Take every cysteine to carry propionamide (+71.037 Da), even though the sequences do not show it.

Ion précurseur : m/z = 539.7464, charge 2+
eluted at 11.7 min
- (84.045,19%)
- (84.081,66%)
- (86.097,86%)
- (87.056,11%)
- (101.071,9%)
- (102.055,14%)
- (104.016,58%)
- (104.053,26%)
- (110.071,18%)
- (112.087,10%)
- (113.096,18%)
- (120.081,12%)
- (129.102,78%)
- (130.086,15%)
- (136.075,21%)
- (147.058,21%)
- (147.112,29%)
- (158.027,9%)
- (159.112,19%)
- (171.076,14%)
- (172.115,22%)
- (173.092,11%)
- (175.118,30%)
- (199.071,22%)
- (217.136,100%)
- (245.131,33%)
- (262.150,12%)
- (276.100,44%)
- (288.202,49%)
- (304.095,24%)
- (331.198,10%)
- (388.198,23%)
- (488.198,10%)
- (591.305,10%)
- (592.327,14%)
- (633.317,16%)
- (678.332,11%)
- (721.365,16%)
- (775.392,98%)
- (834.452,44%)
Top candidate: CEPSSTDLR (near certain, 99%)
PTMs: only the fixed ones
Molecular formula: C42H71N13O18S
Calculated monoisotopic mass: 1077.4761 Da
Precursor error: +2.0 ppm
Share of listed intensity explained: 39%
Cleavages seen: 5 of 8
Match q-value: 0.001
Source protein: SH3-containing GRB2-like protein 3-interacting protein 1 (SGIP1, Q9BQI5)
Residues the ladder does not order: C1-E2, S5-D7
Annotated peaks: 175.118 [y1] | 288.202 [y2] | 591.305 [y5] | 678.332 [y6] | 775.392 [y7] | 388.198 [y7^2] | 304.095 [b2] | 147.058 [a1] | 276.100 [a2] | 488.198 [internal PSSTD] | 84.045 [imm(E-H2O)] | 86.097 [imm(L/I)] | 102.055 [imm(E)] | 112.087 [imm(R-NH3)]

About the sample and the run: Sample source (organism): Homo sapiens. The sample: material: brain tissue, Brodmann area 39; extract: sarkosyl-insoluble fraction; clinical group: Pick's disease. The digest was prepared with trypsin. The spectra come from Q Exactive HF, and fragmentation was by HCD.